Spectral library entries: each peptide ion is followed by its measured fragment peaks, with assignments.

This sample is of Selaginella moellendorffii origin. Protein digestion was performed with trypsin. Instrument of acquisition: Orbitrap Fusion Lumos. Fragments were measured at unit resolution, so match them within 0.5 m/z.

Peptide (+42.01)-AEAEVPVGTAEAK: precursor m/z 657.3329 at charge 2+
[243.19,21] [b2] [314.20,47] [b3] [380.33,29] [418.34,22] [y4] [443.26,302] [b4] [444.30,46] [b4 isotope] [519.51,22] [y5] [536.61,46] [y11 2+] [542.34,571] [b5] [543.34,102] [b5 isotope]
[576.44,74] [y6] [577.41,16] [y6 isotope] [595.58,41] [598.53,20] [601.14,24] [y12 2+] [605.15,26] [624.71,129] [625.59,85] [634.58,16] [639.52,37] [b6]
[640.59,16] [b6 isotope] [644.35,27] [645.09,28] [646.12,39] [647.20,30] [648.33,150] [precursor-H2O 2+] [649.18,75] [738.45,24] [b7] [754.64,39] [y8-H2O] [759.57,68]
[772.59,1000] [y8] [773.55,323] [y8 isotope] [774.47,27] [871.69,221] [y9] [872.61,88] [y9 isotope] [896.61,24] [b9] [906.73,20] [949.68,18] [b10-H2O] [1000.77,70] [y10] [1001.72,29] [y10 isotope]
Chance of being right: 99%

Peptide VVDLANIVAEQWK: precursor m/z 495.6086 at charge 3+
[331.33,219] [y5 2+] [363.34,265] [b7 2+] [380.90,171] [y6 2+] [399.23,56] [412.90,760] [b8 2+] [413.97,90] [427.59,116] [428.24,52] [448.49,209] [b9 2+] [461.39,58] [y3]
[474.99,96] [477.25,223] [478.13,257] [486.23,429] [487.00,276] [506.93,59] [540.30,63] [549.34,75] [554.46,376] [555.30,63]
[561.65,167] [567.42,52] [587.17,60] [590.46,167] [y4] [591.54,70] [y4 isotope] [611.20,65] [612.53,272] [b6] [613.48,94] [b6 isotope] [626.46,80] [644.09,281] [y11 2+]
[655.99,61] [661.51,1000] [y5] [662.53,357] [y5 isotope] [708.63,127] [725.55,556] [b7] [726.56,210] [b7 isotope] [760.60,345] [y6] [761.61,216] [y6 isotope] [823.66,80] [824.70,106] [b8]
Chance of being right: 99%

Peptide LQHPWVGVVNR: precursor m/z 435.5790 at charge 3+
[289.25,133] [y2] [331.63,135] [332.35,116] [343.91,96] [367.42,582] [373.05,140] [379.28,178] [b3] [381.42,464] [b6 2+] [388.32,515] [y3] [389.35,299]
[401.96,275] [409.93,237] [b7 2+] [414.93,152] [417.07,102] [418.08,130] [423.48,91] [424.39,107] [425.65,96] [426.52,280] [427.28,172]
[429.13,203] [445.44,91] [458.47,224] [459.49,273] [b8 2+] [464.00,457] [y8 2+] [487.41,122] [y4] [502.47,99] [532.58,143] [y9 2+] [535.60,91] [538.44,156]
[544.43,1000] [y5] [545.45,263] [y5 isotope] [553.09,296] [561.52,173] [637.48,339] [643.60,137] [656.53,91] [662.51,131] [b5] [663.51,110] [761.61,227]
Chance of being right: 99%

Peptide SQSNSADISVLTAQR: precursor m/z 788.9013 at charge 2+
[374.30,127] [y3] [475.35,453] [y4] [476.43,161] [y4 isotope] [588.45,540] [y5] [589.37,268] [y5 isotope] [672.57,157] [674.73,117] [681.72,259] [y13 2+] [687.59,193] [y6] [688.53,128]
[757.54,125] [y7-NH3] [762.73,175] [767.44,149] [768.33,213] [769.35,208] [770.78,260] [771.48,119] [772.31,224] [774.60,1000] [y7] [775.61,489] [y7 isotope]
[776.72,222] [777.77,160] [780.30,597] [precursor-H2O 2+] [781.11,145] [803.50,132] [b8] [887.75,232] [y8] [888.83,172] [971.57,163] [b10-H2O] [972.70,181] [989.65,218] [b10]
[990.69,121] [b10 isotope] [1002.75,375] [y9] [1003.72,343] [1073.75,149] [y10] [1074.80,211] [1102.72,157] [b11] [1160.82,147] [y11] [1275.96,143] [1362.05,192] [1362.96,183]
Chance of being right: 99%